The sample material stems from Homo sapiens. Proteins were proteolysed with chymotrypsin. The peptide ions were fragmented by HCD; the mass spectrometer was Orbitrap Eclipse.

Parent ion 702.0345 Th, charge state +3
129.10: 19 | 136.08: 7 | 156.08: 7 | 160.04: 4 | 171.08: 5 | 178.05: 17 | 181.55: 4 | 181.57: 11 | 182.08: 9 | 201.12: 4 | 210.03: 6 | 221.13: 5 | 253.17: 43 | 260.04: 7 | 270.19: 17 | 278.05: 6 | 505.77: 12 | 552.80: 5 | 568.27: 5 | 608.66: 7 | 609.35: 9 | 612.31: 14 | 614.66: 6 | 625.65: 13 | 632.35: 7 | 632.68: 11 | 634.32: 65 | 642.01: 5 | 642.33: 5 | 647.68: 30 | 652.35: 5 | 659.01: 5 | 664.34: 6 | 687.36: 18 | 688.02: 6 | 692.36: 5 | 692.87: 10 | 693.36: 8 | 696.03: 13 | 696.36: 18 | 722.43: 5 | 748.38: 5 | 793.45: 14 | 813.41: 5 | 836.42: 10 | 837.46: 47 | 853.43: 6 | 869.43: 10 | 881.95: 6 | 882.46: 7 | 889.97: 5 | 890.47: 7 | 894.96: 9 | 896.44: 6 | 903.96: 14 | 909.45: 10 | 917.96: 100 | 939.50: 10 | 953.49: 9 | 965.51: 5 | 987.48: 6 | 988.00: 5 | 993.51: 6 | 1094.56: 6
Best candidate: IRPGNALDQESARRGTTVY, very high
Mods: none | Matched intensity: 58% | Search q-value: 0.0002 | Order not shown by the fragments: G4-A6, S11-R13, R14-V18
Peak identities:
* 136.08 = imm Y
* 182.08 = y1+
* 201.12 = int. TV
* 253.17 = b2-NH3+
* 270.19 = b2+
* 505.77 = y9++
* 568.27 = int. PGNALD
* 609.35 = b6+
* 612.31 = y17+++
* 634.32 = y11++
* 664.34 = y18+++
* 696.03 = p-H2O+++
* 696.36 = y6+
* 722.43 = b7+
* 748.38 = y13++
* 837.46 = b8+
* 869.43 = y16++
* 903.96 = b17-NH3++
* 909.45 = y17-NH3++
* 917.96 = y17++
* 953.49 = b18-NH3++
* 965.51 = b9+
* 987.48 = y18-NH3++
* 993.51 = y9-NH3+
* 1094.56 = b10+